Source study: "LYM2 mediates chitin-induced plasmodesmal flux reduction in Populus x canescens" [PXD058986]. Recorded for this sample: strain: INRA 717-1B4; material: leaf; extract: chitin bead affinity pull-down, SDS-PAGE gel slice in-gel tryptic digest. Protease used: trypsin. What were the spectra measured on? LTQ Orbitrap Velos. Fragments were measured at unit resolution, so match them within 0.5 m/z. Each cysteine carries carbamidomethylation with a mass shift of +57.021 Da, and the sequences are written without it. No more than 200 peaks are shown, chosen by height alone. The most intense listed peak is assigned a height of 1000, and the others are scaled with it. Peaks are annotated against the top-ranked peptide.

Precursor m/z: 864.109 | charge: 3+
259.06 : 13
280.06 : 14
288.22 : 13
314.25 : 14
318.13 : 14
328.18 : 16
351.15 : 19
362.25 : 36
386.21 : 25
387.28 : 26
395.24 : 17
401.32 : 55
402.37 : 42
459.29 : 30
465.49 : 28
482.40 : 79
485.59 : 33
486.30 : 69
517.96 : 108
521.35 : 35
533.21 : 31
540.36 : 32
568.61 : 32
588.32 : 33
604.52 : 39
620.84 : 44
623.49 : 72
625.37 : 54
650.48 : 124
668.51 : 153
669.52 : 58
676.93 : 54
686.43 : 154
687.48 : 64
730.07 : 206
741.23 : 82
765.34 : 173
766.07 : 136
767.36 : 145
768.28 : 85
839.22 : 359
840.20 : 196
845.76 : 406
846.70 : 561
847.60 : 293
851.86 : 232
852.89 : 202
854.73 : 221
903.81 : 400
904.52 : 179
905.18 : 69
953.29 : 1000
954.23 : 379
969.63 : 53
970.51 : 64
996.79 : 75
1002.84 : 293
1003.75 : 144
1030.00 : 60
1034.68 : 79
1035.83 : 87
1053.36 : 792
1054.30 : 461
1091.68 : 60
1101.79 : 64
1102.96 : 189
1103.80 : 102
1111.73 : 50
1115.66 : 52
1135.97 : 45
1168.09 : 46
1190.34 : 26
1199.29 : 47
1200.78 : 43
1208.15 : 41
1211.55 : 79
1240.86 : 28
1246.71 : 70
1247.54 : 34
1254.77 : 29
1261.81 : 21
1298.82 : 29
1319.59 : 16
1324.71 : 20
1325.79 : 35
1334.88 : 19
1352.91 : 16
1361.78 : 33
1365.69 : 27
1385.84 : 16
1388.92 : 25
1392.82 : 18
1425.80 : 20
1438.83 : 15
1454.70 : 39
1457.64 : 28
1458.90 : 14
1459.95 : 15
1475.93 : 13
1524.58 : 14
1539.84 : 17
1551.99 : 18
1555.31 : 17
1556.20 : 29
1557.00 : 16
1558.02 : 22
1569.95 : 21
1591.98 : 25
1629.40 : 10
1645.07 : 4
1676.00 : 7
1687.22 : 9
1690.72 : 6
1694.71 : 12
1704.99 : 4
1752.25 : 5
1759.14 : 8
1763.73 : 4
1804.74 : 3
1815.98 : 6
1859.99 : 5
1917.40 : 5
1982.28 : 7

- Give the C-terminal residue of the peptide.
  Lysine, K.

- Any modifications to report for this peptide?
  Yes, it has oxidation on M18.

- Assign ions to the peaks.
  588.32 y5 | 1034.68 y9 | 517.96 y9^2 | 1246.71 y11 | 1361.78 y12 | 730.07 y13^2 | 765.34 y14^2 | 839.22 y15^2 | 903.81 y16^2 | 953.29 y17^2 | 1002.84 y18^2 | 1053.36 y19^2 | 1102.96 y20^2 | 387.28 b4 | 486.30 b5 | 686.43 b7 | 1457.64 b14 | 668.51 b7-18 | 767.36 b8-18 | 1211.55 b12-18 | 669.52 b7-18 M+1 | 687.48 b7 M+1 | 768.28 b8-18 M+1 | 1247.54 y11 M+1

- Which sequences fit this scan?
  LGSEVTVVEFAPDIVPSM(+15.99)DGEVRK
Est. probability: 99%

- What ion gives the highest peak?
  Peak at m/z 953.29, assigned y17^2: the last 17 residues (VEFAPDIVPSMDGEVRK), charge 2+.

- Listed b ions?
  b4, b5, b7 and b14.

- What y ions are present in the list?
  y5, y9, y11, y12, y13, y14, y15, y16, y17, y18, y19 and y20.

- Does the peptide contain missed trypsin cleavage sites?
  Missed cleavage count: 1; located after R23.